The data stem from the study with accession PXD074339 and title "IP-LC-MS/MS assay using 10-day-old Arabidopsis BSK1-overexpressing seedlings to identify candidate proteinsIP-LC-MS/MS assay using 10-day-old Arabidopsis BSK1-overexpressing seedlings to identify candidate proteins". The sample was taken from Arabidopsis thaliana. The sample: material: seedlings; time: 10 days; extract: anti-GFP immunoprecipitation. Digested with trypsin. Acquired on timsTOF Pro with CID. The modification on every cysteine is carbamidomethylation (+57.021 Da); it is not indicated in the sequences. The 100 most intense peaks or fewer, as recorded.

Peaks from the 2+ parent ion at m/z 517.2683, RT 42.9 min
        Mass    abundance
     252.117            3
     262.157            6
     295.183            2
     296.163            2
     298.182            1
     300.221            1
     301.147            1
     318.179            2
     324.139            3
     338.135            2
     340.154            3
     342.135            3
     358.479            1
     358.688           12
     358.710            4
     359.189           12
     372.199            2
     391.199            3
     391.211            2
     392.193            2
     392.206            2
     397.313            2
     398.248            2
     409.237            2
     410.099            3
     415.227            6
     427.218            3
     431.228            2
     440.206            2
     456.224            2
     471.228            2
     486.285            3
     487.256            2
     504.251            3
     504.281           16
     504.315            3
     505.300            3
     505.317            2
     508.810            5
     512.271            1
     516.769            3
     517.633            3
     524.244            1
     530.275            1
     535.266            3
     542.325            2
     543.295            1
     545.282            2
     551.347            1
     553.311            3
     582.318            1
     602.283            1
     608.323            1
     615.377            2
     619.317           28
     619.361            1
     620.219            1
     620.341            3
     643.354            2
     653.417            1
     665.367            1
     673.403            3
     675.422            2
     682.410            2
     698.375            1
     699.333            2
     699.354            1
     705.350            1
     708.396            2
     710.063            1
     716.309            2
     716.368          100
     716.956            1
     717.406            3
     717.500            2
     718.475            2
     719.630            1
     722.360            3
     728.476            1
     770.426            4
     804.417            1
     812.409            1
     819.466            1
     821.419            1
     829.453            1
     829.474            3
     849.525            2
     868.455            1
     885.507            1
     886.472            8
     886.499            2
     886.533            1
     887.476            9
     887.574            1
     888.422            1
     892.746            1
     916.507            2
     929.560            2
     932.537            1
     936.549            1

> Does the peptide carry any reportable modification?
No, nothing to report.

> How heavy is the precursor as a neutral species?
1032.522 Da, from (m/z − 1.00728) × 2.

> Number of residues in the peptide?
The peptide is 9 residues long.

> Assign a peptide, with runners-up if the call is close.
FGLPDLESR [99%]

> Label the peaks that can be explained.
y6 716.368
y5 619.317
y4 504.281
y6 2+ 358.688
y8 iso1 887.476
y8 886.472
y2 262.157
y7 2+ 415.227
y3 391.199
b3 318.179
y4-NH3 487.256
y3 iso1 392.206
b6 643.354
y6-NH3 699.333
y5-NH3 602.283
y7-NH3 812.409
y7 829.453
y8-H2O 868.455
b5 530.275